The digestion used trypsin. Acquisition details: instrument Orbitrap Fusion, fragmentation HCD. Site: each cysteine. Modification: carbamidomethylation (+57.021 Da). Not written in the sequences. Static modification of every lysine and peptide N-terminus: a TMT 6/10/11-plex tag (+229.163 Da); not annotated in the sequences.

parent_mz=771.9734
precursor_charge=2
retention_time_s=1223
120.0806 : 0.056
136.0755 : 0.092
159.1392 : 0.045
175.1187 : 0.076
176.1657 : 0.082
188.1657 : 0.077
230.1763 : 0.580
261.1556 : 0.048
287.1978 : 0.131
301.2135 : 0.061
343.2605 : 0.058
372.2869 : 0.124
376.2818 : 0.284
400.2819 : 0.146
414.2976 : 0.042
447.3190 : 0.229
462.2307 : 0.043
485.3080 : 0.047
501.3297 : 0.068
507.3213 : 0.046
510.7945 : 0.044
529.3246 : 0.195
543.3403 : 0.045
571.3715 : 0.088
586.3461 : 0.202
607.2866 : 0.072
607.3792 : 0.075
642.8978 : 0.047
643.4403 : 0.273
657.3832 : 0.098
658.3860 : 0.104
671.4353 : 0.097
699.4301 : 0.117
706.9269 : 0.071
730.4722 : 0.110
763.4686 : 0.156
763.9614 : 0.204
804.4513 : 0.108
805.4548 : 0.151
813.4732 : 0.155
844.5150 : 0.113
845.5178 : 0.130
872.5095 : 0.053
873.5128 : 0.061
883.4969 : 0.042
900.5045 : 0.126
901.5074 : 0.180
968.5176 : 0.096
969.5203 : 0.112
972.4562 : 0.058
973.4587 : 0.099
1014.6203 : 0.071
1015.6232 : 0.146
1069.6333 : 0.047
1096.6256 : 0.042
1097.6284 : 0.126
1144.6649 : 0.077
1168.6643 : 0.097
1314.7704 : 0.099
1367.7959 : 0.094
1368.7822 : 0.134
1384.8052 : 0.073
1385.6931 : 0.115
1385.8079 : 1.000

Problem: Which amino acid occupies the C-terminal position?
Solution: That is lysine (K).

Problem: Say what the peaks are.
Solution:
  376.28 y_1 +K
  447.32 y_2 +A
  643.44 y_4 +PV
  730.47 y_5 +S
  844.52 y_6 +N
  1014.62 y_8 +GI
  287.20 b_1 +G
  400.28 b_2 +L
  529.32 b_3 +E
  586.35 b_4 +G
  699.43 b_5 +I
  813.47 b_6 +N
  900.50 b_7 +S
  1096.63 b_9 +PV
  372.29 a_2
  501.33 a_3
  671.44 a_5
  872.51 a_7
  763.47 p-NH3++

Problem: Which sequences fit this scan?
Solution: {"GLEGINSPVAK": "firm"}

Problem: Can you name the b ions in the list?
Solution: b1, b2, b3, b4, b5, b6, b7 and b9.

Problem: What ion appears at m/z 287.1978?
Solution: m/z 287.1978 is due to b_1, that is, the first residue (G), charge 1+.